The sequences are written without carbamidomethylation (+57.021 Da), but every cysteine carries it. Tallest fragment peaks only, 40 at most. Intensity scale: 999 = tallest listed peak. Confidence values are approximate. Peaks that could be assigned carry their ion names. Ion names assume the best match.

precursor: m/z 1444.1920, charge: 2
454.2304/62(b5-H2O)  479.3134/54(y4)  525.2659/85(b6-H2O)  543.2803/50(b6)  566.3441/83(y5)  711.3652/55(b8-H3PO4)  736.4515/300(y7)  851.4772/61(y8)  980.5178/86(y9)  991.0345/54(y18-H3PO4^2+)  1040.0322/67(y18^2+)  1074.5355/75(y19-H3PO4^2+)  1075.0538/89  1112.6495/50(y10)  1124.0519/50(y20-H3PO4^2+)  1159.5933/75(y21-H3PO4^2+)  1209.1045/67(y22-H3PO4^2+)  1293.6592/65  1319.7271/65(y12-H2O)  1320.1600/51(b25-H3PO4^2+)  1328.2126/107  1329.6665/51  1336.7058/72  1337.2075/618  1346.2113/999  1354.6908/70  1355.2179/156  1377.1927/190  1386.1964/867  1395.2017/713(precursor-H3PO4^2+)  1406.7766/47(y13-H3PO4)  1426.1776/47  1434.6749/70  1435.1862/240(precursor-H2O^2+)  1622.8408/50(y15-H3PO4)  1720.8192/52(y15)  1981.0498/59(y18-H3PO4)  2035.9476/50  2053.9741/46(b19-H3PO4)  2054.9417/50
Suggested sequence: ESGVVAVS(ph)PEK(+4)SES(ph)PQK(+4)EDGLSSQLK(+4), high; alternatively ESGVVAVS(ph)PEK(+4)S(ph)ESPQK(+4)EDGLSSQLK(+4), very low
Precursor error: +0.1 ppm
Matched intensity: 43%
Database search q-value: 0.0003
Protein: Msx2-interacting protein (SPEN, Q96T58)
Organism: Homo sapiens
Precursor neutral mass: 2886.369 Da
Order not fixed by the main ion series: E1-A6, V7-S8, P9-K11, S12-Q16, G20-L21, S23-K26

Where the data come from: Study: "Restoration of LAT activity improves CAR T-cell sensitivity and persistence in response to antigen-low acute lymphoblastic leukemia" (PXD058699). Organism of origin: Homo sapiens. Conditions of this sample: strain: Jurkat (CD22BBz CAR clone) co-incubated with NALM6; material: cells; time: 15 min co-incubation; extract: phosphopeptides (TiO2 and Fe-NTA enrichment); fraction: high pH fraction 5. Digestion: trypsin. Mass spectrometer Q Exactive HF-X, fragmentation HCD.